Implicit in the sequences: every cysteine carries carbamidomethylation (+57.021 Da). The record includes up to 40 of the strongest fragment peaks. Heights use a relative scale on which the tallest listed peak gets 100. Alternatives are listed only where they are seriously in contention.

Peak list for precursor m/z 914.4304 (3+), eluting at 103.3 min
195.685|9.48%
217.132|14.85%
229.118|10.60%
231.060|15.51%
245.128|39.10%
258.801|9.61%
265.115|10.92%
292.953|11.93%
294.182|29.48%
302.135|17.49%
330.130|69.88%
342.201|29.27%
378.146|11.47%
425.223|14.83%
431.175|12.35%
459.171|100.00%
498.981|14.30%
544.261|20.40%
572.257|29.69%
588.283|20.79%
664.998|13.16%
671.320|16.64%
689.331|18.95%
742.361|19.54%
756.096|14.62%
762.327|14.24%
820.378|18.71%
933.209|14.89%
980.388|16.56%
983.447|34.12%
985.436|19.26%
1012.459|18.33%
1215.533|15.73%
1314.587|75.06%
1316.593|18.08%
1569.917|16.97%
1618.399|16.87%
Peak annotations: y2+ +FK at 294.182, y3+ +M at 425.223, y4+ +Y at 588.283, y5+ +T at 689.331, y6+ +M at 820.378, y7+ +Y at 983.447, y10+ +TTE at 1314.587, b2+ +DD at 231.060, b3+ +V at 330.130, b4+ +E at 459.171, b5+ +L at 572.257, b6+ +V at 671.320, b7+ +A at 742.361, a3+ at 302.135, a4+ at 431.175, a5+ at 544.261, internal-PF-CO at 217.132, internal-VE at 229.118, internal-PF at 245.128, internal-VEL at 342.201
Putative peptide: DDVELVAVNDPFITTEYMTYMFK
ID confidence: 99%
Modified residues: none; Elemental formula: C125H185N25O40S2; Monoisotopic mass: 2740.2652 Da; Precursor error: +1.5 ppm; Share of listed intensity explained: 71%; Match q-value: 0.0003; Residues the ladder does not order: V8-I13, T14-E16, F22-K23

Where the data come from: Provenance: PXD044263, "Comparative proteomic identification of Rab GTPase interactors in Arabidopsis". The sample comes from Arabidopsis thaliana. The sample: strain: Col-0; material: roots; treatment: naphthyl acetic acid; dose: 5 µM; time: 3 days after treatment (17 days growth); medium: 0.3x Murashige and Skoog, 1% sucrose, liquid; extract: anti-GFP co-immunoprecipitation of crosslinked microsomes. Cleaved with trypsin. Acquired on Q Exactive.